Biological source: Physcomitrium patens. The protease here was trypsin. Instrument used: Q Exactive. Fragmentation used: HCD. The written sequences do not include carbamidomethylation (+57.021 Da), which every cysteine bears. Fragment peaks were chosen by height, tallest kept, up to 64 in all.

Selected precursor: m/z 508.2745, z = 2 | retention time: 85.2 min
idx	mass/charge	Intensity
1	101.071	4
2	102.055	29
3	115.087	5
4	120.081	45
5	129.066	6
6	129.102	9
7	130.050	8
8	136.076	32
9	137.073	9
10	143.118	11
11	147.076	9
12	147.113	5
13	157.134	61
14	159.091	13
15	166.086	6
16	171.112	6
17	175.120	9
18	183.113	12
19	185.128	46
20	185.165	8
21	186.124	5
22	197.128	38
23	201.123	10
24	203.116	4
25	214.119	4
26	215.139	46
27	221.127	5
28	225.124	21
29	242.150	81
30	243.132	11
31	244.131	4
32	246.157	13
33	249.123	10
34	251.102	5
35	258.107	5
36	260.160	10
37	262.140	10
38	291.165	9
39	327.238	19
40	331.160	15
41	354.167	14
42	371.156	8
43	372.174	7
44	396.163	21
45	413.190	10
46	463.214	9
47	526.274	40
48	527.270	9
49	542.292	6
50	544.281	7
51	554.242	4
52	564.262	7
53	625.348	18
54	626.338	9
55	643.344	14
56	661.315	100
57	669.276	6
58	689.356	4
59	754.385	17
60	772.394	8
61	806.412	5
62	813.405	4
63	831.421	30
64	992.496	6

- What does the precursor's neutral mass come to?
  Neutral mass = 2 × (m/z − 1.00728) = 1014.534 Da.

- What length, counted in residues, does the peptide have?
  Peptide length = 11 residues.

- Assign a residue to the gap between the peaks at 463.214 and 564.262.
  The gap equals 101.048 and corresponds to threonine (T), which has a residue mass of 101.048.

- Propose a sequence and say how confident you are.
    ALGLPTGDGSK - secure

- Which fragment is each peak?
  129.102,y1-H2O
147.113,y1
157.134,a2
185.128,b2
242.150,b3
291.165,y3
331.160,y7++
371.156,int(PTGD)
463.214,y5
564.262,y6
661.315,y7
813.405,y9-H2O
831.421,y9

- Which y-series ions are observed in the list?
  y1, y3, y5, y6, y7 and y9.